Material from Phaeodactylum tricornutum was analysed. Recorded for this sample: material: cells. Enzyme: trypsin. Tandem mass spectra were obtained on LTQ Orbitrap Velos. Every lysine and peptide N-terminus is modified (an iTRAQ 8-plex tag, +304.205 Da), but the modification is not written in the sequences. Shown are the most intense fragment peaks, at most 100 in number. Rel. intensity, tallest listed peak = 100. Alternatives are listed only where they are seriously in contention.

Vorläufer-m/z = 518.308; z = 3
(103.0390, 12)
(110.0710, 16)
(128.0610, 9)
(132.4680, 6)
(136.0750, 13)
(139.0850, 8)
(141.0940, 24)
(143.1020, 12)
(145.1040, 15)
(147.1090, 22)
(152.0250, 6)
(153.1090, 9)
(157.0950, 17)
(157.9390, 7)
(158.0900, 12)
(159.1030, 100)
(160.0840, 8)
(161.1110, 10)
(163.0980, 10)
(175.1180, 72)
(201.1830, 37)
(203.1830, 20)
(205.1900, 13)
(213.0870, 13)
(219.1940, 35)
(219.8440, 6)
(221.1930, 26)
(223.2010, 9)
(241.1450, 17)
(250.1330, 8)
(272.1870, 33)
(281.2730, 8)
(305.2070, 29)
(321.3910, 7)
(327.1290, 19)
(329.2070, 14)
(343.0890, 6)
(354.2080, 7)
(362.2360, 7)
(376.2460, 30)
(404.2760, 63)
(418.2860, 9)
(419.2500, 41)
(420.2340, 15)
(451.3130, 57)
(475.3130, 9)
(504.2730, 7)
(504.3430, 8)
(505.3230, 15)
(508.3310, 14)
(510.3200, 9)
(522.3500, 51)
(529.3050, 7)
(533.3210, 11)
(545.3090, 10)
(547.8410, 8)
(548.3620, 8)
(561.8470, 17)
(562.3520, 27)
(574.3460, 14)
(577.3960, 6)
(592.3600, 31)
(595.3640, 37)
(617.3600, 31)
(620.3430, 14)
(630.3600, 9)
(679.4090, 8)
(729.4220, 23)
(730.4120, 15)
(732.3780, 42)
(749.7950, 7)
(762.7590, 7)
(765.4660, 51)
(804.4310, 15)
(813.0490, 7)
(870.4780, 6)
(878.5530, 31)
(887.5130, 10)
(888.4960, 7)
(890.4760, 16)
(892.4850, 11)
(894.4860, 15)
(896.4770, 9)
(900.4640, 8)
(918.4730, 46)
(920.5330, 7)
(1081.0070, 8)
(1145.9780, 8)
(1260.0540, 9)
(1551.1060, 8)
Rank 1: VTSPDNLAK (0.99)
Modified residues: only the fixed ones; Elemental formula: C54[13C]14H117N17[15N]2O21; Matched intensity: 22%; Cleavages seen: 7 of 8; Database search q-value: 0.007; Species: Phaeodactylum tricornutum; Order not shown by the fragments: P4-D5
Assignments: {"b1": 404.2760, "y1": 451.3130, "y2": 522.3500, "b6": 918.4730, "b3": 592.3600, "intact tag": 305.2070, "a6": 890.4760, "b5": 804.4310, "b2": 505.3230, "b3-H2O": 574.3460, "b6-H2O": 900.4640, "y2-H2O": 504.3430}